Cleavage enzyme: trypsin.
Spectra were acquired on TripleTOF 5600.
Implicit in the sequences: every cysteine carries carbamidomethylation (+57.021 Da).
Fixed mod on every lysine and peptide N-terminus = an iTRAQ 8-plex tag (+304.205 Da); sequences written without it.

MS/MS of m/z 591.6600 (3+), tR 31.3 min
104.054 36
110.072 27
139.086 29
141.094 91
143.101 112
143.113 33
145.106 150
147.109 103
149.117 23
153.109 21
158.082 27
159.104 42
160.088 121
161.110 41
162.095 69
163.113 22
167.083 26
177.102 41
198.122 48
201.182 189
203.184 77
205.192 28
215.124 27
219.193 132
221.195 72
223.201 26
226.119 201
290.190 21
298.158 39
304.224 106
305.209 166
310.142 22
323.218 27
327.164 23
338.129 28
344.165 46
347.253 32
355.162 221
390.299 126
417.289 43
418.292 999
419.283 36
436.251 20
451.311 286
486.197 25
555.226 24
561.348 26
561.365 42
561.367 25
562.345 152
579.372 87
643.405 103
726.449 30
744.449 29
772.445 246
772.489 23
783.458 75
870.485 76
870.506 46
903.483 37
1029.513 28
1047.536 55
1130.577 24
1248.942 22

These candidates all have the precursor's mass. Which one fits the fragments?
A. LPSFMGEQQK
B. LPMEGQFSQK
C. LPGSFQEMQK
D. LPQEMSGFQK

Answer: D

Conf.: confident, 99%
Labelled peaks: 451.311 (y1+ +K); 579.372 (y2+ +Q); 290.190 (y2++); 726.449 (y3+ +F); 783.458 (y4+ +G); 870.506 (y5+ +S); 1130.577 (y7+ +EM); 418.292 (b1+ +L); 643.405 (b3+ +PQ); 772.445 (b4+ +E); 903.483 (b5+ +M); 1047.536 (b7+ +SG); 561.365 (y2-H2O+); 562.345 (y2-NH3+); 1029.513 (b7-H2O+); 390.299 (a1+); 744.449 (a4+); 198.122 (int(PQ-CO)); 226.119 (int(PQ)); 486.197 (int(PQEM)); 104.054 (immonium M); 305.209 (whole tag)